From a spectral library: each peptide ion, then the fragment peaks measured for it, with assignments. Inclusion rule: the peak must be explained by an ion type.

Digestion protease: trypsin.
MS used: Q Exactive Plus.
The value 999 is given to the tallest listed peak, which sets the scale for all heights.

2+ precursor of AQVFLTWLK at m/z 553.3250
200.103[999] b2;906.543[469] y7;807.477[428] y6;
183.076[361] b2-17;86.097[246] imm L/I;547.323[170] y4;
147.112[150] y1;299.170[140] b3;660.412[138] y5;
446.277[129] y3;120.080[117] imm F;129.102[99] y1-18;
260.197[76] y2;130.086[66] y1-17;508.797[64] y8-18^2;
159.091[59] imm W;288.133[57] internal TW;172.109[55] a2;
362.210[48] internal FLT;401.217[35] internal LTW;1017.573[35] y8-17;
84.081[26] imm K-17;344.198[23] internal FLT-18;247.144[22] internal VF;
219.149[19] internal VF-28
Confidence in the match: 0.99

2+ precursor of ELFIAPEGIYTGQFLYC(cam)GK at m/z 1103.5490
1632.773[999] y14;390.201[517] b3;243.133[350] b2;
1703.805[239] y15;1236.570[238] y10;817.390[186] y14^2 isotope;
364.164[170] y3;372.191[160] b3-18;261.159[156] internal LF;
527.227[149] y4;972.457[148] y8;1406.679[144] y12;
816.889[144] y14^2;1073.505[142] y9;215.139[122] a2;
233.164[118] internal LF-28;503.286[117] b4;787.378[104] y6;
574.322[92] b5;546.329[84] a5;284.124[72] internal PEG;
852.409[72] y15^2;475.290[70] a4;640.310[66] y5;
485.275[58] b4-18;397.208[57] internal PEGI;227.102[54] internal PE;
1615.770[52] y14-18 isotope;204.133[51] y2;332.196[48] internal FIA;
1349.650[40] y11;374.241[38] internal LFI;661.320[36] internal PEGIYT;
1816.876[34] y16;1614.763[33] y14-18;225.123[33] b2-18;
199.107[31] internal PE-28;970.513[31] b9;915.433[30] y7;
560.269[29] internal PEGIY;556.312[29] b5-18;185.127[18] internal IA
Confidence in the match: 0.99

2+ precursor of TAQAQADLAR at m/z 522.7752
744.399[999] y7;101.071[926] imm Q;145.097[688] a2;
427.727[605] y8-18^2;673.362[578] y6;545.304[526] y5;
173.092[478] b2;872.457[369] y8;359.240[322] y3;
301.150[265] b3;474.266[242] y4;84.045[240] imm Q-17;
200.103[240] internal AQ;855.432[184] y8-17;246.156[150] y2;
175.119[138] y1;656.337[131] y6-17;372.187[119] b4;
74.061[105] a1;155.081[82] b2-18;86.097[72] imm L/I;
172.108[65] internal AQ-28;436.733[61] y8^2;283.140[59] b3-18;
655.355[46] y6-18;513.767[43] p-18^2;727.373[41] y7-17;
354.178[39] b4-18;271.140[32] internal AQA;328.178[31] y6-18^2;
337.185[29] y6^2;854.441[27] y8-18;328.164[26] internal QAQ;
943.494[14] y9;273.154[14] y5^2;483.223[14] b5-17;
315.129[13] internal QAD;482.233[13] b5-18;158.092[11] y1-17
Confidence in the match: 0.99